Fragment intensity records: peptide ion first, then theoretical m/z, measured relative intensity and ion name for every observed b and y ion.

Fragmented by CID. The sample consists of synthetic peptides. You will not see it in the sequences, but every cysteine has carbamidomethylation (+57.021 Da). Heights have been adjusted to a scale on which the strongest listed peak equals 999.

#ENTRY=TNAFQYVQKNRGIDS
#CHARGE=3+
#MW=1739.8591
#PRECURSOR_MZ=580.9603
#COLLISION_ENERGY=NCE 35
mz;Abund;annotation
216.098;74;b2
221.077;17;y2
274.145;1;y5++
287.135;39;b3
331.167;1;y6++
334.161;3;y3
391.182;6;y4
395.214;14;y7++
434.203;10;b4
459.244;12;y8++
508.778;21;y9++
547.283;26;y5
562.262;53;b5
590.309;45;y10++
654.339;310;y11++
661.326;11;y6
675.849;35;b11++
704.360;5;b12++
725.325;4;b6
727.873;244;y12++
760.902;102;b13++
763.392;999;y13++
789.421;7;y7
818.416;83;b14++
820.413;75;y14++
824.394;3;b7
917.480;7;y8
952.452;2;b8
1016.548;2;y9
1080.547;1;b9
1179.612;1;y10
1307.670;1;y11

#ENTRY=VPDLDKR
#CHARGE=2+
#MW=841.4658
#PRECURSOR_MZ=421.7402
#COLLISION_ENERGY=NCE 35
mz;Abund;annotation
175.119;52;y1
197.128;23;b2
266.166;9;y4++
303.214;465;y2
312.155;22;b3
323.680;85;y5++
372.206;999;y6++
425.239;2;b4
531.325;49;y4
540.266;319;b5
646.352;145;y5
668.361;20;b6
743.405;79;y6

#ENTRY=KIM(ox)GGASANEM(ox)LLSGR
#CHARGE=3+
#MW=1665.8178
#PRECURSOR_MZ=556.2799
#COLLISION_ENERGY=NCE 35
mz;Abund;annotation
175.119;156;y1
195.114;50;b3++
232.140;152;y2
242.186;98;b2
252.136;21;b5++
273.174;48;y5++
319.172;631;y3
331.171;44;b7++
346.692;144;y6++
366.689;61;b8++
389.222;117;b3
411.213;141;y7++
432.257;652;y4
446.243;128;b4
468.234;279;y8++
488.232;373;b10++
503.265;766;b5
547.269;999;y10++
574.302;148;b6
611.298;154;y12++
618.292;648;b12++
661.334;252;b7
674.834;619;b13++
692.376;339;y6
713.327;358;y14++
718.350;345;b14++
732.371;196;b8
746.860;195;b15++
769.869;868;y15++
821.419;96;y7
846.414;88;b9
935.461;40;y8
975.456;53;b10
1006.499;4;y9
1093.531;18;y10
1122.492;24;b11
1164.568;15;y11
1221.589;34;y12

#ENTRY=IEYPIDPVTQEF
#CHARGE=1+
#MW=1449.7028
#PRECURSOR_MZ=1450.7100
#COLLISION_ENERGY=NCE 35
mz;Abund;annotation
423.187;13;y3
503.250;9;b4
524.235;60;y4
616.334;27;b5
623.304;38;y5
720.356;896;y6
731.361;86;b6
828.414;4;b7
835.383;272;y7
927.482;313;b8
948.467;9;y8
1028.530;190;b9
1045.520;908;y9
1156.589;394;b10
1208.583;999;y10
1285.631;536;b11
1337.626;7;y11

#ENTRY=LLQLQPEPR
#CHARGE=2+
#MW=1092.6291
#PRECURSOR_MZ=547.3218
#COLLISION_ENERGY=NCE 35
mz;Abund;annotation
175.119;5;y1
227.175;53;b2
249.637;2;y4++
272.172;113;y2
313.666;1;y5++
355.234;193;b3
370.208;30;y6++
401.214;12;y3
434.238;210;y7++
468.318;152;b4
490.780;39;y8++
498.267;999;y4
596.377;505;b5
626.326;230;y5
693.429;8;b6
739.410;226;y6
822.472;66;b7
867.468;141;y7
919.525;2;b8
980.552;2;y8

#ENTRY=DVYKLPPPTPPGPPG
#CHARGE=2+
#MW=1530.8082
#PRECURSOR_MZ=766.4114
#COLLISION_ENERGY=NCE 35
mz;Abund;annotation
270.145;11;y3
327.166;3;y4
378.166;31;b3
407.229;1;b7++
424.219;7;y5
455.755;1;b8++
506.261;191;b4
506.279;191;b9++
521.272;239;y6
577.832;14;y12++
603.332;4;b11++
619.345;623;b5
622.320;6;y7
631.843;2;b12++
659.364;51;y13++
680.369;13;b13++
708.898;7;y14++
716.398;137;b6
719.372;22;y8
728.895;23;b14++
813.451;13;b7
816.425;157;y9
910.503;4;b8
913.478;999;y10
1011.551;192;b9
1026.562;93;y11
1108.604;5;b10
1154.657;8;y12
1205.656;1;b11
1262.678;18;b12
1317.720;1;y13
1359.731;1;b13
1416.789;1;y14

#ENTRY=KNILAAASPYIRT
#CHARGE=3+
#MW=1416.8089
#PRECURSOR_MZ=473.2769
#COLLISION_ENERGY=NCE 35
mz;Abund;annotation
138.587;1;y2++
235.160;2;b4++
276.661;50;y4++
306.197;21;b6++
325.187;25;y5++
389.251;119;y3
433.758;88;b9++
439.740;13;y8++
469.313;3;b4
475.259;3;y9++
515.290;35;b10++
531.801;6;y10++
540.350;134;b5
552.314;217;y4
571.832;26;b11++
588.343;4;y11++
611.388;222;b6
645.364;5;y12++
649.367;999;y5
649.883;999;b12++
682.425;408;b7
736.399;128;y6
769.457;428;b8
807.436;14;y7
866.509;1;b9
878.473;2;y8
949.510;1;y9
1029.573;2;b10
1062.594;1;y10
1142.657;1;b11